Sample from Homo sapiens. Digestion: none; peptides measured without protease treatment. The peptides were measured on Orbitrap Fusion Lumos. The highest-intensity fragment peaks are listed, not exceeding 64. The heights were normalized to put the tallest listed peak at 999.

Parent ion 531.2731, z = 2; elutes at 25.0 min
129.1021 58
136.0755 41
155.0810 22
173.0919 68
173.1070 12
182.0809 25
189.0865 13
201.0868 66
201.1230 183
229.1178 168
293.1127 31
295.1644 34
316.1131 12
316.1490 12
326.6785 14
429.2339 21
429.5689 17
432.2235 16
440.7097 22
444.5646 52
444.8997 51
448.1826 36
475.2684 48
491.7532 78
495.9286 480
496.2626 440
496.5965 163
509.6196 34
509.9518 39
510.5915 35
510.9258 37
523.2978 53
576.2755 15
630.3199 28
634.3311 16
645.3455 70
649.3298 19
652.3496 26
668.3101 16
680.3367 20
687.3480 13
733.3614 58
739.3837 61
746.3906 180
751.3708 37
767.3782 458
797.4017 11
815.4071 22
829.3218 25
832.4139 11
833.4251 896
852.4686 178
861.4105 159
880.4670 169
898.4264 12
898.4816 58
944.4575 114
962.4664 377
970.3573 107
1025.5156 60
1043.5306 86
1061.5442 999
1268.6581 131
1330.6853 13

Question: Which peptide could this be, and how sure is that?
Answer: VESTGRHIY
Confidence: 0.99

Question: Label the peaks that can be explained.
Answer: 136.0755 -> Y immonium, 182.0809 -> y1, 189.0865 -> internal ST, 201.1230 -> a2, 229.1178 -> b2, 295.1644 -> y2, 316.1490 -> b3, 432.2235 -> y3, 630.3199 -> b6, 645.3455 -> y5, 739.3837 -> a7, 746.3906 -> y6, 767.3782 -> b7, 815.4071 -> y7-H2O, 833.4251 -> y7, 852.4686 -> a8, 880.4670 -> b8, 944.4575 -> y8-H2O, 962.4664 -> y8
Probable co-eluting peptide: AEDGLKHEY/2 at m/z 531.25, with 201.0868 -> b2, 316.1131 -> b3, 448.1826 -> y3, 576.2755 -> y4, 751.3708 -> b7, 861.4105 -> y7